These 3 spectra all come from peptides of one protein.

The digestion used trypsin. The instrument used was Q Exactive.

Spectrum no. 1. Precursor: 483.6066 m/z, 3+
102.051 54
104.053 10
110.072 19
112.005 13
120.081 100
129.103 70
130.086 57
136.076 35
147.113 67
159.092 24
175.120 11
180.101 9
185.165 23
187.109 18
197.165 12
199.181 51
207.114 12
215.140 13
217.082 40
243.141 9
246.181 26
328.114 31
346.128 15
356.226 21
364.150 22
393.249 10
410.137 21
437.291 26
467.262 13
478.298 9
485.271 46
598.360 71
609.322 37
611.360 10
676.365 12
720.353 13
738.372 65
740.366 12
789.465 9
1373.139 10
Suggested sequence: KNIELLESEFVK
ID confidence: confident
Explained peaks: imm. F (120.081), y1-H2O (129.103), y1-NH3 (130.086), y1 (147.113), ES internal (217.082), b2 (243.141), y2 (246.181), b3 (356.226), SEF internal (364.150), y3 (393.249), b4-H2O (467.262), b4 (485.271), b5 (598.360), y5 (609.322), y6-H2O (720.353), y6 (738.372)

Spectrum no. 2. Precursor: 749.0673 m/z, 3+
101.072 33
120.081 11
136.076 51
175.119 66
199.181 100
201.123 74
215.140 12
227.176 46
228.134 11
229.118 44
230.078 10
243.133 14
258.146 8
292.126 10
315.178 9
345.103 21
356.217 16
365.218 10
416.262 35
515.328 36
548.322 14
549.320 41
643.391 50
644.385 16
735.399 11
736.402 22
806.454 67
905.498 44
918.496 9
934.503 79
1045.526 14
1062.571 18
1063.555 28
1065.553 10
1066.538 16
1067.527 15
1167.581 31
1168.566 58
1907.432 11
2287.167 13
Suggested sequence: IIELTGVNDDLQQYQVQIR
ID confidence: confident
Explained peaks: imm. Q (101.072), imm. Y (136.076), y1 (175.119), a2 (199.181), DL-CO internal (201.123), LT internal (215.140), b2 (227.176), QV internal (228.134), DL internal (229.118), ND internal (230.078), IE internal (243.133), TGV internal (258.146), NDD internal (345.103), b3 (356.217), y3 (416.262), y4 (515.328), y5 (643.391), y6 (806.454), y7 (934.503), y8-NH3 (1045.526), y8 (1062.571), y18^2 (1066.538)

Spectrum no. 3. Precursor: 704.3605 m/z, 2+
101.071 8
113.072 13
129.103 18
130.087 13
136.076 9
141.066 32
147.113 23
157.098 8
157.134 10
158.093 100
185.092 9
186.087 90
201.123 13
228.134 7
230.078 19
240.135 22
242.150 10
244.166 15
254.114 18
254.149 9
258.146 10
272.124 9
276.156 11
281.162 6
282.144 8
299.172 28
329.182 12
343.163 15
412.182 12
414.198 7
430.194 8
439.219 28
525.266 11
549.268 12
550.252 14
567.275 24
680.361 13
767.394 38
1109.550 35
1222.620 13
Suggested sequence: NAIDNLSLQYEK
ID confidence: confident
Explained peaks: imm. Q (101.071), y1-H2O (129.103), y1-NH3 (130.087), imm. Y (136.076), y1 (147.113), a2 (158.093), b2 (186.087), LS internal (201.123), NL internal (228.134), DN internal (230.078), LQ internal (242.150), y2-H2O (258.146), y2 (276.156), b3-H2O (281.162), b3-NH3 (282.144), b3 (299.172), SLQ internal (329.182), IDN internal (343.163), b4 (414.198), DNLS internal (430.194), y3 (439.219), y4-H2O (549.268), y4-NH3 (550.252), y4 (567.275), y5 (680.361), y6 (767.394), y9 (1109.550)

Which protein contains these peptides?
Uncharacterized protein (TPE_0320, S6A2M9, Treponema pedis).

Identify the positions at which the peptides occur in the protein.
NAIDNLSLQYEK (823-834), KNIELLESEFVK (854-865), IIELTGVNDDLQQYQVQIR (877-895).

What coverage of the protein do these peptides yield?
The protein has 1081 residues and they cover 43 of them (4%).